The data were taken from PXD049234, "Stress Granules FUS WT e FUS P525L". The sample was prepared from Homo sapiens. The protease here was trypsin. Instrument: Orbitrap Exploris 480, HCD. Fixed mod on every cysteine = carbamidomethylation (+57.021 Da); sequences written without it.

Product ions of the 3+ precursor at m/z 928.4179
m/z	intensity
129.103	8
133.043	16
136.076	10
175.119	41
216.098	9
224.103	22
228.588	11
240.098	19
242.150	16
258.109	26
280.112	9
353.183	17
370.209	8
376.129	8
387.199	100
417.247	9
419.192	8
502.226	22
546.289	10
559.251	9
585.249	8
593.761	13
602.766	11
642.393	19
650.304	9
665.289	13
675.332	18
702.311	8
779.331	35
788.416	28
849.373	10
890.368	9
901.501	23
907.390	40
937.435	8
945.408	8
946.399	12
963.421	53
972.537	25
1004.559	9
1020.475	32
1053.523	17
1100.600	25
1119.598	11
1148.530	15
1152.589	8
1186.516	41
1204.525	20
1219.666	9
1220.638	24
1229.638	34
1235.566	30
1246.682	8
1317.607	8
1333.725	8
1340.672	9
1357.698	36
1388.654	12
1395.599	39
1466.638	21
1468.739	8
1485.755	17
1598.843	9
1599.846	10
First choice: YPGTPADFNPGSLACSQLQNYDPDR
Estimated confidence: 0.98
Runners-up: none close
Chemical formula: C120H175N33O42S; Share of listed intensity explained: 56%; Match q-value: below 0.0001; Organism: Homo sapiens; Observed mass: 2782.232 Da; Stretches of unproven order: Y1-T4, P5-D7, P10-S12, P23-D24
Peaks accounted for:
129.103	8	?
133.043	16	C(cam) immonium
136.076	10	Y immonium
175.119	41	y1
216.098	9	internal SQ
224.103	22	?
228.588	11	?
240.098	19	?
242.150	16	internal QL
258.109	26	?
280.112	9	?
353.183	17	internal PGTP
370.209	8	internal QLQ
376.129	8	internal CSQ
387.199	100	y3
417.247	9	?
419.192	8	b4
502.226	22	y4
546.289	10	?
559.251	9	?
585.249	8	?
593.761	13	?
602.766	11	?
642.393	19	?
650.304	9	?
665.289	13	y5
675.332	18	?
702.311	8	b7
779.331	35	y6
788.416	28	?
849.373	10	b8
890.368	9	y7-NH3
901.501	23	?
907.390	40	y7
937.435	8	?
945.408	8	b9-H2O
946.399	12	b9-NH3
963.421	53	b9
972.537	25	?
1004.559	9	?
1020.475	32	y8
1053.523	17	?
1100.600	25	?
1119.598	11	?
1148.530	15	y9
1152.589	8	?
1186.516	41	b12-H2O
1204.525	20	b12
1219.666	9	?
1220.638	24	?
1229.638	34	?
1235.566	30	y10
1246.682	8	?
1317.607	8	b13
1333.725	8	?
1340.672	9	?
1357.698	36	?
1388.654	12	b14
1395.599	39	y11
1466.638	21	y12
1468.739	8	?
1485.755	17	?
1598.843	9	?
1599.846	10	?